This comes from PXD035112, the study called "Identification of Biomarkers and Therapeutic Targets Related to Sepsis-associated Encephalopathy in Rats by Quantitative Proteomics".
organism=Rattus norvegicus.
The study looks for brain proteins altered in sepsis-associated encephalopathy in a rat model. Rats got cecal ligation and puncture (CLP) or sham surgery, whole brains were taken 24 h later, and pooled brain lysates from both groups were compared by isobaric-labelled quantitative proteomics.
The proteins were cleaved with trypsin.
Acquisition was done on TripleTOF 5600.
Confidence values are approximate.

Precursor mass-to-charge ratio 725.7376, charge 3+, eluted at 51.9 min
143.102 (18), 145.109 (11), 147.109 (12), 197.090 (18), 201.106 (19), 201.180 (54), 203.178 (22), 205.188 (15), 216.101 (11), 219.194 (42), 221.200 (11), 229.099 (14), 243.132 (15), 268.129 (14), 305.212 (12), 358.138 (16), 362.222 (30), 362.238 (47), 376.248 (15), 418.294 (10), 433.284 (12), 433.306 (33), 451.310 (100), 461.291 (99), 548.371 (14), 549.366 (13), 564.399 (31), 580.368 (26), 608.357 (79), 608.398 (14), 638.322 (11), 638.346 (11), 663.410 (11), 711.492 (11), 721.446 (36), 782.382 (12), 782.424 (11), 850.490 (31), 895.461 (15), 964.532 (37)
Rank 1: (itraq8)-GVFLENLGNTDFIK(itraq8), probability 90%
Modifications: an iTRAQ 8-plex tag on the N-terminus and an iTRAQ 8-plex tag on K14
Molecular formula: C86[13C]14H159N23[15N]2O28
Monoisotopic mass: 2174.2197 Da
Precursor error: -13.2 ppm
Bonds covered: 8 of 13
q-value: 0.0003
Interpreted peaks:
y1 451.310
b2 461.291
b3 608.357
b1 362.238
b6 964.532
b4 721.446
a2 433.306
y2 564.399
b5 850.490
a3 580.368
whole tag 305.212